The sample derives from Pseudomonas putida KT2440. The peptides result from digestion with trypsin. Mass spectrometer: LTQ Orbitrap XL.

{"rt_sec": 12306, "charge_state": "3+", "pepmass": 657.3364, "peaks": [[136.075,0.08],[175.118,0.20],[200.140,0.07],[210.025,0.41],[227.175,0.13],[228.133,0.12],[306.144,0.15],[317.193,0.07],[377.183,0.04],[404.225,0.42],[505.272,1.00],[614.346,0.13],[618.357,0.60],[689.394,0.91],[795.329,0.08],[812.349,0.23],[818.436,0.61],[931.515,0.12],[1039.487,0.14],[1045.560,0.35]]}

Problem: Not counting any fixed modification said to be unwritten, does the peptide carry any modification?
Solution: No, there is none to report.

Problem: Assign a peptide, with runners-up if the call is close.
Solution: {"TGFAYSNAINLEALTSAAR": "secure"}

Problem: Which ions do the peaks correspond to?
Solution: imm. Y (136.075), y1 (175.118), internal-IN-CO (200.140), internal-IN (228.133), b3 (306.144), y3 (317.193), b4 (377.183), y4 (404.225), y5 (505.272), y6 (618.357), y7 (689.394), b8-NH3 (795.329), b8 (812.349), y8 (818.436), y9 (931.515), b10 (1039.487), y10 (1045.560)

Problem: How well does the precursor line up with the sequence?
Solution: Using the theoretical m/z of 657.3374, one obtains an error of -1.6 ppm.

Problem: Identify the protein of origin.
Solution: Protease involved in Microcin B17 maturation and in sensitivity to the DNA gyrase inhibitor LetD (tldD, Q88PB0), residues 78 to 96.